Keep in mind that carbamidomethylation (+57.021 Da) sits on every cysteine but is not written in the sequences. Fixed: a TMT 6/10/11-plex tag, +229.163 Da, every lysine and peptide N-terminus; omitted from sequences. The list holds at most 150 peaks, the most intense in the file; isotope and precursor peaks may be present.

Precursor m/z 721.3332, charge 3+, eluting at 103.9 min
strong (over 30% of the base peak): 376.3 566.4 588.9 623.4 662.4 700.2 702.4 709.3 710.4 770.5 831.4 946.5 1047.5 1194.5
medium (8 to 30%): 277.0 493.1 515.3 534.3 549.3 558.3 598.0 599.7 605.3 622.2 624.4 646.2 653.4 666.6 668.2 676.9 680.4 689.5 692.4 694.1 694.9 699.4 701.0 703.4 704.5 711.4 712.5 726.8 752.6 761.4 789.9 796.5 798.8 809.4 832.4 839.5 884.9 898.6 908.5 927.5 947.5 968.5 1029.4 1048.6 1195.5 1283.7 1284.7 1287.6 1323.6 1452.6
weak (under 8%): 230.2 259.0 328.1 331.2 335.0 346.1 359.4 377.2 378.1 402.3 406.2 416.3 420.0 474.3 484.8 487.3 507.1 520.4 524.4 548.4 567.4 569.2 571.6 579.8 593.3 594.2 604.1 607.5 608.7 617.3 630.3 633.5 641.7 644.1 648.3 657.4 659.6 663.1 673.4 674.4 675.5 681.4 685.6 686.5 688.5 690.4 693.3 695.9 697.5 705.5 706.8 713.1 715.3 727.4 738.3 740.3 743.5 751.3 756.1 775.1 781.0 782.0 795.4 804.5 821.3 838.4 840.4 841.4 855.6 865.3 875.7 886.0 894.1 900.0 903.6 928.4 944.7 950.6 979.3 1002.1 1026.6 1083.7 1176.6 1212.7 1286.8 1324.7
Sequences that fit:
1) EDDIEDTM(ox)EESGW(kyn)K, probability 90%
Calculated monoisotopic mass: 2160.9775 Da
Intensity explained: 53%
Source protein: Transmembrane 9 superfamily member 4 (Tm9sf4, Q8BH24)
Location: 316-329
Protein's organism: Mus musculus
Observed mass: 2160.978 Da
Order not shown by the fragments: E1-D2, D3-I4
Fragment ions:
376.3  y1
566.4  y2
623.4  y3
710.4  y4
839.5  y5
968.5  y6
558.3  y7^2+
666.6  y9^2+
474.3  b2
702.4  b4
831.4  b5
946.5  b6
1047.5  b7
1194.5  b8
598.0  b8^2+
1323.6  b9
662.4  b9^2+
1452.6  b10
726.8  b10^2+
770.5  b11^2+
798.8  b12^2+
605.3  y3-H2O
692.4  y4-H2O
1029.4  b7-H2O
515.3  b7-H2O^2+
588.9  b8-H2O^2+
653.4  b9-H2O^2+
761.4  b11-H2O^2+
789.9  b12-H2O^2+
884.9  b13-H2O^2+
549.3  y2-NH3 or y7-H2O^2+
377.2  y1 M+1
567.4  y2 M+1
624.4  y3 M+1
711.4  y4 M+1
832.4  b5 M+1
840.4  y5 M+1
947.5  b6 M+1
1048.6  b7 M+1
1195.5  b8 M+1
1324.7  b9 M+1

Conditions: The sample was obtained from Mus musculus. Protease for the digest: trypsin. Which instrument and fragmentation? Orbitrap Fusion Lumos and CID. MS2 resolution: low (0.5 m/z tolerance).